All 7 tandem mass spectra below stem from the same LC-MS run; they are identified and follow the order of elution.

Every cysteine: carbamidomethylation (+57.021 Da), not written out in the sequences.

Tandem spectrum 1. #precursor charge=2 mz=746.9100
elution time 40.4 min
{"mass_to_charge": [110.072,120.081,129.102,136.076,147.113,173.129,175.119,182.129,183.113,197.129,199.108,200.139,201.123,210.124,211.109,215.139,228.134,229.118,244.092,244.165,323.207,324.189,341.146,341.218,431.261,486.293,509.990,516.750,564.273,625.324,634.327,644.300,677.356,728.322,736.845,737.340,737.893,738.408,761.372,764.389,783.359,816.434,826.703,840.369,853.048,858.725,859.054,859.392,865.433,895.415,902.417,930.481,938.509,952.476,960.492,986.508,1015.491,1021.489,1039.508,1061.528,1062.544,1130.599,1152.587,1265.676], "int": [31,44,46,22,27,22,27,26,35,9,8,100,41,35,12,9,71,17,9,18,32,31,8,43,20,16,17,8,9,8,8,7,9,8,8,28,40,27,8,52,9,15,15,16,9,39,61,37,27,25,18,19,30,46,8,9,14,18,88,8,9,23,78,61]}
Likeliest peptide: QVILSSGTEFNAVK - fairly high, 90%
Mods: none; Chemical formula: C66H109N17O22; Intensity explained: 55%; Cleavages seen: 7 of 13; Residues whose order the peaks leave open: Q1-V2, G7-F10, N11-V13
Peak assignments: 120.081 F immonium, 129.102 y_1-H2O, 147.113 y_1, 173.129 internal LS-CO, 183.113 internal LS-H2O, 200.139 a_2, 201.123 internal LS, 210.124 b_2-H2O, 211.109 b_2-NH3, 228.134 b_2, 323.207 b_3-H2O, 324.189 b_3-NH3, 341.218 b_3, 431.261 y_4, 737.893 precursor-H2O 2+, 865.433 y_8, 952.476 y_9, 1021.489 y_10-H2O, 1039.508 y_10, 1062.544 b_10, 1152.587 y_11, 1265.676 y_12

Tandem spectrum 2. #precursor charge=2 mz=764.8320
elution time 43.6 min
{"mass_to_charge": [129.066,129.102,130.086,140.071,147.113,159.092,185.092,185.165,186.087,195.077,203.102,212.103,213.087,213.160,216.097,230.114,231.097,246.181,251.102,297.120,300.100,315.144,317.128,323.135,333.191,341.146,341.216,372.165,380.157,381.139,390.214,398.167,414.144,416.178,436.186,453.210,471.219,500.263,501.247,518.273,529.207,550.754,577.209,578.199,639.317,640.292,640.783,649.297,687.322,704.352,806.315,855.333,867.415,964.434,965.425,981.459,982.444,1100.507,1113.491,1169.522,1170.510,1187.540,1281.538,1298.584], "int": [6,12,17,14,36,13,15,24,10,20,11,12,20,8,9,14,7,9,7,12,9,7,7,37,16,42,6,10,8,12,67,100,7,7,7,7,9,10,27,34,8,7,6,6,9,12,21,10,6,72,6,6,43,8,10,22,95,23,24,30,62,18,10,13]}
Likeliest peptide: ETQGMN(+0.98)YWQGWK - high, 99%
Mods: deamidation on N6; Chemical formula: C69H93N17O21S; Intensity explained: 66%; Cleavages seen: 10 of 11; Residues whose order the peaks leave open: E1-T2
Peak assignments: 129.102 y_1-H2O, 130.086 y_1-NH3, 147.113 y_1, 159.092 W immonium, 186.087 internal QG, 203.102 a_2, 212.103 internal TQ-H2O, 213.087 b_2-H2O, 230.114 internal TQ, 231.097 b_2, 315.144 internal WQ, 317.128 internal QGM, 333.191 y_2, 341.146 b_3-H2O, 372.165 internal WQG, 390.214 y_3, 398.167 b_4-H2O, 416.178 b_4, 500.263 y_4-H2O, 501.247 y_4-NH3, 518.273 y_4, 529.207 b_5-H2O, 687.322 y_5-NH3, 704.352 y_5, 867.415 y_6, 965.425 y_7-NH3, 982.444 y_7, 1113.491 y_8, 1170.510 y_9, 1281.538 y_10-NH3

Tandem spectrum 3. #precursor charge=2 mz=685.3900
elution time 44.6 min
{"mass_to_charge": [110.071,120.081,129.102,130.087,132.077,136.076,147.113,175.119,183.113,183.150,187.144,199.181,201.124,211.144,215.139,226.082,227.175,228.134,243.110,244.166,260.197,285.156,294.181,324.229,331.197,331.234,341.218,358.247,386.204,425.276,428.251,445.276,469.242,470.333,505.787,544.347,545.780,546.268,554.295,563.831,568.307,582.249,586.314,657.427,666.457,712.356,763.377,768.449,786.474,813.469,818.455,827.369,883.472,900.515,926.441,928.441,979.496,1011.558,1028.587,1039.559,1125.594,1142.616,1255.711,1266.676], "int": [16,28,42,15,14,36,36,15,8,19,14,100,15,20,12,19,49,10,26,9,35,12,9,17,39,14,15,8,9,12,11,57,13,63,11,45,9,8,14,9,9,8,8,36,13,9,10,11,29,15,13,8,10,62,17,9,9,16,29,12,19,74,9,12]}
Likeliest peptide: ILNQNELVNALK picked at isotope +1 - fairly high, 90%
Mods: none; Chemical formula: C60H105N17O19; Intensity explained: 53%; Cleavages seen: 11 of 11; Protein: EGF domain-specific O-linked N-acetylglucosamine transferase (EOGT, Q5NDL2); Residues whose order the peaks leave open: none
Peak assignments: 129.102 y_1-H2O, 130.087 y_1-NH3, 147.113 y_1, 199.181 a_2, 227.175 b_2, 228.134 internal LN, 243.110 internal NQ, 260.197 y_2, 285.156 internal VNA, 331.234 y_3, 341.218 b_3, 428.251 y_4-NH3, 445.276 y_4, 505.787 y_9-H2O 2+, 544.347 y_5, 657.427 y_6, 712.356 b_6, 786.474 y_7, 900.515 y_8, 1125.594 y_10-NH3, 1142.616 y_10, 1255.711 y_11

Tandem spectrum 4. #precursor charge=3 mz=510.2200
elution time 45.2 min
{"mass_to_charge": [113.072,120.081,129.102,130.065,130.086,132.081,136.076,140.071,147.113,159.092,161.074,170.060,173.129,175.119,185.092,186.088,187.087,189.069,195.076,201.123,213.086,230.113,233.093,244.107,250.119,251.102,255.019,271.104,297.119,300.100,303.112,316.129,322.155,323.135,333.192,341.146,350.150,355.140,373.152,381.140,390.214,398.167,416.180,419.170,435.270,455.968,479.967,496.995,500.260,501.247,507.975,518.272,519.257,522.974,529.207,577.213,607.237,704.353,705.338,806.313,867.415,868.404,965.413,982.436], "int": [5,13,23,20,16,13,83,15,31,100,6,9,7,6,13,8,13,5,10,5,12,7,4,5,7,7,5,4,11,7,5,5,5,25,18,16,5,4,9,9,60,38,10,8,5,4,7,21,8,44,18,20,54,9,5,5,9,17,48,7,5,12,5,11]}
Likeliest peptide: ETQGMNYWQ(+0.98)GWK - fairly high, 85% / ETQGMN(+0.98)YWQGWK - very low, 10%
Mods: deamidation on Q9; Chemical formula: C69H93N17O21S; Intensity explained: 65%; Cleavages seen: 8 of 11; Residues whose order the peaks leave open: E1-G4
Peak assignments (first sequence): 129.102 y_1-H2O, 130.086 y_1-NH3, 136.076 Y immonium, 147.113 y_1, 159.092 W immonium, 161.074 internal GM-CO, 186.088 internal QG, 189.069 internal GM, 213.086 b_2-H2O, 230.113 internal TQ, 244.107 internal GW, 303.112 internal GMN, 316.129 internal WQ(+0.98), 322.155 internal YW-CO, 333.192 y_2, 341.146 b_3-H2O, 350.150 internal YW, 373.152 internal WQ(+0.98)G, 390.214 y_3, 398.167 b_4-H2O, 416.180 b_4, 501.247 y_4-H2O, 519.257 y_4, 529.207 b_5-H2O, 705.338 y_5, 806.313 b_7-H2O, 868.404 y_6, 965.413 y_7-NH3, 982.436 y_7

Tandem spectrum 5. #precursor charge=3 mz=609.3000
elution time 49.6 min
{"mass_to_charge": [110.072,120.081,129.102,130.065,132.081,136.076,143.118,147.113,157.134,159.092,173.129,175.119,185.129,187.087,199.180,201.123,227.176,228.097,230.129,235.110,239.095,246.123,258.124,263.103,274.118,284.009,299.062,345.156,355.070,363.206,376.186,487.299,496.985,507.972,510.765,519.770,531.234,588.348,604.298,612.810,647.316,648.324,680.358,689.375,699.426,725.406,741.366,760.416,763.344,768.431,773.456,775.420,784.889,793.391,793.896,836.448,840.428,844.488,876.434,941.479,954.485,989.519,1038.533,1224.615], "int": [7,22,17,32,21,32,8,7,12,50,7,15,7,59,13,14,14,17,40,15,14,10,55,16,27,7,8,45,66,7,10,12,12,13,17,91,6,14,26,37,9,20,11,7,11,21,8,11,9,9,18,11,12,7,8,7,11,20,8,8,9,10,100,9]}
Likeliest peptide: AWSWAWPTN(+0.98)HTGALAR - high, 99%
Mods: deamidation on N9; Chemical formula: C85H116N24O22; Intensity explained: 53%; Cleavages seen: 11 of 15; Protein: Neurexophilin-4 (NXPH4, O95158); Residues whose order the peaks leave open: A1-W2, G12-A15
Peak assignments: 110.072 H immonium, 157.134 internal AL-CO, 159.092 W immonium, 175.119 y_1, 185.129 internal AL, 230.129 a_2, 246.123 internal WS-CO, 258.124 b_2, 274.118 internal WS, 345.156 b_3, 363.206 y_7 2+, 487.299 y_5, 510.765 y_10-H2O 2+, 519.770 y_10 2+, 531.234 b_4, 588.348 y_6, 604.298 y_11-NH3 2+, 612.810 y_11 2+, 648.324 y_12 2+, 725.406 y_7, 741.366 y_13 2+, 784.889 y_14 2+, 840.428 y_8, 941.479 y_9, 1038.533 y_10, 1224.615 y_11

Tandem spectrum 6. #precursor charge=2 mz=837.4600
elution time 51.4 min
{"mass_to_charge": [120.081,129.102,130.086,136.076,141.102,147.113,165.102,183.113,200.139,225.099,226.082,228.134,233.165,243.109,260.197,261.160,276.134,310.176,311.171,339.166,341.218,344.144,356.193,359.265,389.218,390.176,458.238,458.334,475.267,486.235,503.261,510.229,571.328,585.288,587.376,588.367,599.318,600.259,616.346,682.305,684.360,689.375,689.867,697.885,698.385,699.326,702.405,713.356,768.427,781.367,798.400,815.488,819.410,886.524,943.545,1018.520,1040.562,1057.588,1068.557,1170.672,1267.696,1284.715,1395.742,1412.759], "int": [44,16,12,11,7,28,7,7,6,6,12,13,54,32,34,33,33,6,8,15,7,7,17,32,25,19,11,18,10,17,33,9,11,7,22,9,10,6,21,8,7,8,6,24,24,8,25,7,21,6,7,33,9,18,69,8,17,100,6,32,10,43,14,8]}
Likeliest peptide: IFQNLNGALDEVVLK picked at isotope +1 - fairly high, 90%
Mods: none; Chemical formula: C76H125N19O23; Intensity explained: 78%; Cleavages seen: 13 of 14; Protein: Multifunctional procollagen lysine hydroxylase and glycosyltransferase LH3 (PLOD3, O60568); Residues whose order the peaks leave open: I1-F2
Peak assignments: 120.081 F immonium, 129.102 y_1-H2O, 130.086 y_1-NH3, 147.113 y_1, 200.139 internal NL-CO, 228.134 internal NL, 233.165 a_2, 243.109 internal QN, 260.197 y_2, 261.160 b_2, 276.134 internal FQ, 344.144 internal DEV, 356.193 internal QNL, 359.265 y_3, 389.218 b_3, 390.176 internal FQN, 458.334 y_4, 475.267 a_4, 486.235 b_4-NH3, 503.261 b_4, 587.376 y_5, 599.318 b_5-NH3, 616.346 b_5, 697.885 y_13-H2O 2+, 698.385 y_13-H2O 2+ 13C, 702.405 y_6, 713.356 b_6-NH3, 815.488 y_7, 886.524 y_8, 943.545 y_9, 1040.562 y_10-NH3, 1057.588 y_10, 1170.672 y_11, 1267.696 y_12-NH3, 1284.715 y_12

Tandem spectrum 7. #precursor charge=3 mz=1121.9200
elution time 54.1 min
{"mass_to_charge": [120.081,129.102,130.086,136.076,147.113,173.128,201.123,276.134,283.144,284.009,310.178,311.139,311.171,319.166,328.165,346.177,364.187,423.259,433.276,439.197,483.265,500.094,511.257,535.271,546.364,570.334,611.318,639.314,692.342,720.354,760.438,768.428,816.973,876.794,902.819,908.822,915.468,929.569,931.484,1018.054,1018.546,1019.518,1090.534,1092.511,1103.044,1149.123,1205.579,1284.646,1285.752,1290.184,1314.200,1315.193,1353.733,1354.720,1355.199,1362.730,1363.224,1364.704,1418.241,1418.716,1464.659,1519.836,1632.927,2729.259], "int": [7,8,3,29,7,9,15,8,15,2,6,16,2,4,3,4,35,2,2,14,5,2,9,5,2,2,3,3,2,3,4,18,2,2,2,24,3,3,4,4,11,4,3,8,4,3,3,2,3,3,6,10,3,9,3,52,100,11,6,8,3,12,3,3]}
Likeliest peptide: SIYFQPPSFYVSAQDLPHIENGGVAVLTGKK picked at isotope +1 - fairly high, 85%
Mods: none; Chemical formula: C156H236N38O45; Intensity explained: 61%; Cleavages seen: 12 of 30; Protein: Apoptosis-inducing factor 1, mitochondrial (AIFM1, O95831); Residues whose order the peaks leave open: S1-I2, P7-D15, P17-H18, I19-N21, G22-V26, T28-K30
Peak assignments: 120.081 F immonium, 129.102 y_1-H2O, 130.086 y_1-NH3, 136.076 Y immonium, 147.113 y_1, 173.128 a_2, 201.123 b_2, 346.177 b_3-H2O, 364.187 b_3, 433.276 y_4, 439.197 internal YFQ, 511.257 b_4, 546.364 y_5, 611.318 a_5, 639.314 b_5, 760.438 y_15 2+, 816.973 y_16 2+, 929.569 y_10, 1285.752 y_13, 1314.200 y_25 2+, 1353.733 y_26-H2O 2+, 1362.730 y_26 2+, 1363.224 y_26 2+ 13C, 1418.241 y_27-NH3 2+, 1519.836 y_15, 1632.927 y_16

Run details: Sample species: Homo sapiens. Proteolytic enzyme: trypsin. Dissociation method: HCD.